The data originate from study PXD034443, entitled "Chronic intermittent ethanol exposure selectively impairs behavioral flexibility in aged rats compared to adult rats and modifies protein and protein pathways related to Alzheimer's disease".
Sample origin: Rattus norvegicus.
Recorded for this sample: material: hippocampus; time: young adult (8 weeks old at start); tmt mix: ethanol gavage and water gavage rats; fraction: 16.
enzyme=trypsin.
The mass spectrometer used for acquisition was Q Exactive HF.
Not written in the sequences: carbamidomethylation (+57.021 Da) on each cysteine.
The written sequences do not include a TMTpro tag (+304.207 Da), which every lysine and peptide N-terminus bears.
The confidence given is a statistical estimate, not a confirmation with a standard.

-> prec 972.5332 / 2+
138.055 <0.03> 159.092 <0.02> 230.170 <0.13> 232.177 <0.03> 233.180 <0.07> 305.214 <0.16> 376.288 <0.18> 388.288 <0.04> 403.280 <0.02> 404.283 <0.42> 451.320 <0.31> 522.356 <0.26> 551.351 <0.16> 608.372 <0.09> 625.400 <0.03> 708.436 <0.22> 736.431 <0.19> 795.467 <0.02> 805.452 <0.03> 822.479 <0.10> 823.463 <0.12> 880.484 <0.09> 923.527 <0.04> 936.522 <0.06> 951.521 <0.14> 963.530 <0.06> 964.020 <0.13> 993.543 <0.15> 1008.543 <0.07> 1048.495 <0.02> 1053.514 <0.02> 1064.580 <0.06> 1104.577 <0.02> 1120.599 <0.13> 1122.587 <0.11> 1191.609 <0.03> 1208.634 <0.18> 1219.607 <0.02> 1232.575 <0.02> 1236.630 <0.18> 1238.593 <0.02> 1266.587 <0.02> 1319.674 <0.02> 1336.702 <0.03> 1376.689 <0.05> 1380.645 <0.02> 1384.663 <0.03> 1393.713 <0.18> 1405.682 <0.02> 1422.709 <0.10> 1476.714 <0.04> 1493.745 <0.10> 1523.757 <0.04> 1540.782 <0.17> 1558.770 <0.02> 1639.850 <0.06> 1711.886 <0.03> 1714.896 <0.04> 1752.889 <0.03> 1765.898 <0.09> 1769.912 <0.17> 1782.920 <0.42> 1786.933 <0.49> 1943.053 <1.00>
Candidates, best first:
- VFGQSGAGNNWAK (confidence 99%)
Elemental formula: C75[13C]14H136N20[15N]4O24
Theoretical neutral mass: 1943.0510 Da
Precursor error: +0.4 ppm
Explained intensity: 60%
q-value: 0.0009
Peptide ends: one end was not made by the enzyme
Ion assignments:
b1+ 404.28
y1+ 451.32
y2+ 522.36
y3+ 708.44
b4+ 736.43
y9+ 1208.63
y11+ 1393.71
b10+ 1236.63
a1+ 376.29
y12+ 1540.78
b2+ 551.35
whole tag 305.21
y6+ 993.54
b7+ 951.52
p-NH3++ 964.02
b5+ 823.46
b9+ 1122.59
b12+ 1493.75
b11+ 1422.71
y4+ 822.48
b6+ 880.48
b3+ 608.37
b8+ 1008.54
p-H2O++ 963.53
y7+ 1064.58
y5+ 936.52
y11-NH3+ 1376.69
b12-NH3+ 1476.71
y12-NH3+ 1523.76
a7+ 923.53
b5-H2O+ 805.45
y9-NH3+ 1191.61
y10+ 1336.70
immonium W 159.09
a5+ 795.47
b11-NH3+ 1405.68
b9-H2O+ 1104.58
y10-NH3+ 1319.67
b10-NH3+ 1219.61